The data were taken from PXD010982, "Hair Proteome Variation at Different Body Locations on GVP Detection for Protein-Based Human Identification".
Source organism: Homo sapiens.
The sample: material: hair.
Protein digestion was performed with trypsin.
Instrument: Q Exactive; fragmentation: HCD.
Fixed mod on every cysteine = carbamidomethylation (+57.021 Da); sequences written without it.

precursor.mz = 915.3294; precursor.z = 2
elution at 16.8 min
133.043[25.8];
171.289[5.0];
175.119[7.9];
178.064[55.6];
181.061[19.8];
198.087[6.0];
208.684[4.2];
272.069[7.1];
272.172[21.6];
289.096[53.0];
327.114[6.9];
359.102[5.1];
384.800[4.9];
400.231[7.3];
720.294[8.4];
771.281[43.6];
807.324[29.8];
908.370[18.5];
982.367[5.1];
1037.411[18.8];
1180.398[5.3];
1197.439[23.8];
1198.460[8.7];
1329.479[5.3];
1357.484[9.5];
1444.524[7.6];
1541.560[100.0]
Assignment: CQPSCCETSCCQPR (prob. 99%)
PTMs: only the fixed ones; Molecular formula: C66H108N24O27S5; Precursor mass error: +1.3 ppm; Share of listed intensity explained: 74%; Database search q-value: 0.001; Organism: Homo sapiens; Observed mass: 1828.644 Da; Stretches of unproven order: C1-Q2
Peak assignments: [(175.119, "y1"), (272.172, "y2"), (400.231, "y3"), (720.294, "y5"), (807.324, "y6"), (908.370, "y7"), (1037.411, "y8"), (1197.439, "y9"), (1357.484, "y10"), (1444.524, "y11"), (1541.560, "y12"), (771.281, "y12^2"), (289.096, "b2"), (272.069, "b2-17"), (133.043, "a1")]